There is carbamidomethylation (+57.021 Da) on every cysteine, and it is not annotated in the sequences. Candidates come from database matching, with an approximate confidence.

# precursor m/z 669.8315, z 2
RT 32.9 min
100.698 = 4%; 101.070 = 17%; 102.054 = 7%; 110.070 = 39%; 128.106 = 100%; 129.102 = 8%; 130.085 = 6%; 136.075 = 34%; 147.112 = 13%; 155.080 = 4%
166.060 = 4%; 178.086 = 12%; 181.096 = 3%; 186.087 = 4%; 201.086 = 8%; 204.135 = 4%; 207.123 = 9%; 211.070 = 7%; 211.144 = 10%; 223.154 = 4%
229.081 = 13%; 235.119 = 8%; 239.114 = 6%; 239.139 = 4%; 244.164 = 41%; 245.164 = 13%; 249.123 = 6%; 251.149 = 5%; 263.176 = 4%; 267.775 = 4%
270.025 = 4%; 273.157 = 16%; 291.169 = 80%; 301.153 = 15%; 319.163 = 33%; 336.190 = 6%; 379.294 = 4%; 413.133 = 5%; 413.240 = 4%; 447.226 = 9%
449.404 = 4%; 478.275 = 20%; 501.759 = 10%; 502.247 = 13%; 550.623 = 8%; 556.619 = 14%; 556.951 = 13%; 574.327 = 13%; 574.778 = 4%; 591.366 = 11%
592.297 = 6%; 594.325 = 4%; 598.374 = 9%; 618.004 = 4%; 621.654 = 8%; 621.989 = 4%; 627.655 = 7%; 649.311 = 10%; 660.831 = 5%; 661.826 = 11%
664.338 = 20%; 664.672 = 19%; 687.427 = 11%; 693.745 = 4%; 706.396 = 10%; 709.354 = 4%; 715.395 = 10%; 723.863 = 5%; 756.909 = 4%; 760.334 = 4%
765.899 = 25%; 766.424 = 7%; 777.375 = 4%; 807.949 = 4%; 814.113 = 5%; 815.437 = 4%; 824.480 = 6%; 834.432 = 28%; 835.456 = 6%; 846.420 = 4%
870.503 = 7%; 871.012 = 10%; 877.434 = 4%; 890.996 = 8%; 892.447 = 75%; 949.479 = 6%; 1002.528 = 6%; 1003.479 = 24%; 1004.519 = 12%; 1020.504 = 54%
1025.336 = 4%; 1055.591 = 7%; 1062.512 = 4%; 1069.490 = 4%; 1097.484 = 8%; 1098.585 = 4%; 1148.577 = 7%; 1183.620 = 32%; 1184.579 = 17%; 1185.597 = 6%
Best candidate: [Acetyl]-IYQGEDLPHPK (confidence 0.90)
Molecular formula: C61H91N15O19
Precursor mass error: -9.8 ppm
Precursor neutral mass: 1337.648 Da
Matched peaks: 147.11 is y1; 244.16 is y2; 478.28 is y4; 591.37 is y5; 892.45 is y8; 1020.50 is y9; 319.16 is b2; 447.23 is b3; 129.10 is y1-H2O; 130.09 is y1-NH3; 574.33 is y5-NH3; 1003.48 is y9-NH3; 502.25 is y9-NH3++; 301.15 is b2-H2O; 128.11 is a1; 291.17 is a2; 660.83 is precursor-H2O++; 186.09 is internal-QG; 207.12 is internal-PH-CO; 211.14 is internal-LP; 235.12 is internal-PH; 101.07 is imm. Q; 102.05 is imm. E; 110.07 is imm. H; 136.08 is imm. Y

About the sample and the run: The sample originates from Homo sapiens. Proteins were cut into peptides with trypsin. Fragment ions were generated by HCD.